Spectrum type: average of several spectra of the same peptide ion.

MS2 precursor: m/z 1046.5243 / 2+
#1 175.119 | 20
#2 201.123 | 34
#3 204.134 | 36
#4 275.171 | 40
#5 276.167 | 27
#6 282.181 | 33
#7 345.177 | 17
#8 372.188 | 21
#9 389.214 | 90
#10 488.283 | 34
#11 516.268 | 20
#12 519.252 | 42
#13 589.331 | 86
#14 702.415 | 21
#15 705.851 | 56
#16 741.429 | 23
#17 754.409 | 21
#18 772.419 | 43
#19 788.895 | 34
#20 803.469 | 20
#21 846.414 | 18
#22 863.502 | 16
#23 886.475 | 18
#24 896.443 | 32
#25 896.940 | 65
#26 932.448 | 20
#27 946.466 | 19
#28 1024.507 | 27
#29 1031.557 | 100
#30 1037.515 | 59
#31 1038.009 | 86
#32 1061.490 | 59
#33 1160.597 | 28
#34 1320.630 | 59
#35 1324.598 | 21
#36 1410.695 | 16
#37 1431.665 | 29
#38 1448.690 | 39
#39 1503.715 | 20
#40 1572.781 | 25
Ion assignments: 204.134 -> y2 | 275.171 -> y3 | 389.214 -> y4 | 488.283 -> y5 | 589.331 -> y6 | 702.415 -> y7 | 803.469 -> y8 | 1031.557 -> y10 | 1160.597 -> y11 | 1320.630 -> y12 | 1448.690 -> y13 | 788.895 -> y14²⁺ | 846.414 -> y15²⁺ | 896.940 -> y16²⁺ | 946.466 -> y17²⁺ | 201.123 -> b2 | 516.268 -> b5 | 772.419 -> b7 | 932.448 -> b8 | 1061.490 -> b9 | 1503.715 -> b13 | 372.188 -> y4-NH3 | 1431.665 -> y13-NH3 | 282.181 -> b3-H2O | 754.409 -> b7-H2O | 1037.515 -> parent-H2O²⁺ | 1038.009 -> parent-NH3²⁺ | 345.177 -> internal TDK
Match: VTVTDKQC[Carbamidomethyl]EPMTITVNAGK
Confidence: high, 99%
Mods: carbamidomethylation on C8 | Matched intensity: 78% | Cleavages seen: 15 of 18 | Protein match: Iron uptake system component EfeO (efeO, P0AB24) | Order taken from the database: V1-T2, P10-M11, G18-K19

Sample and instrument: The sample material stems from Escherichia coli. Fragmented by HCD.